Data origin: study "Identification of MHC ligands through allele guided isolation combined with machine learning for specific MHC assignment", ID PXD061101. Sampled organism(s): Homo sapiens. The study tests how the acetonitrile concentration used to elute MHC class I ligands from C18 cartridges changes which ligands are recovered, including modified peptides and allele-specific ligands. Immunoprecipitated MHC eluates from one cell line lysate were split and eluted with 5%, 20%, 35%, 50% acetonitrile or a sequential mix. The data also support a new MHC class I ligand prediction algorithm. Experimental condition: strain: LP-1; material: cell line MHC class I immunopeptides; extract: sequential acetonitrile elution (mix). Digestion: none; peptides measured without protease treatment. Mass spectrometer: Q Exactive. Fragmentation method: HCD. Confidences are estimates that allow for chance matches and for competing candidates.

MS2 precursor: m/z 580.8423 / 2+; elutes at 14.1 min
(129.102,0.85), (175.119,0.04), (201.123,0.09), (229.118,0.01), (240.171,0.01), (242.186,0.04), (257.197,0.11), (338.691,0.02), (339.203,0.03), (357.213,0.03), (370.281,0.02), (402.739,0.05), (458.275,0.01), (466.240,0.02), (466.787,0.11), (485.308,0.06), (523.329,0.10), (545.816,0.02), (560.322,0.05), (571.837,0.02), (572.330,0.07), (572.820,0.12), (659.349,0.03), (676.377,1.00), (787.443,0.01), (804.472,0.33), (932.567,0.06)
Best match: DLKKPIYQR - high
PTMs: none; Elemental formula: C53H89N15O14; Monoisotopic mass: 1159.6713 Da; Error: -1.1 ppm; Share of listed intensity explained: 68%; Backbone bonds with an ion: 6 of 8; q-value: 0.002; From protein: S-adenosylmethionine synthase isoform type-2 (MAT2A, P31153); Position in protein: 365-373; Taxon: Homo sapiens; Order not fixed by the main ion series: P5-I6, Y7-Q8
Assigned peaks: 175.119 y1 +R | 466.240 y3 +YQ | 676.377 y5 +PI | 338.691 y5(2+) | 804.472 y6 +K | 402.739 y6(2+) | 932.567 y7 +K | 466.787 y7(2+) | 523.329 y8(2+) +L | 229.118 b2 +DL | 357.213 b3 +K | 485.308 b4 +K | 659.349 y5-NH3 | 787.443 y6-NH3 | 458.275 y7-NH3(2+) | 339.203 b3-H2O | 201.123 a2 | 571.837 precursor-H2O(2+) | 572.330 precursor-NH3(2+) | 242.186 internal LK | 257.197 internal KK | 370.281 internal LKK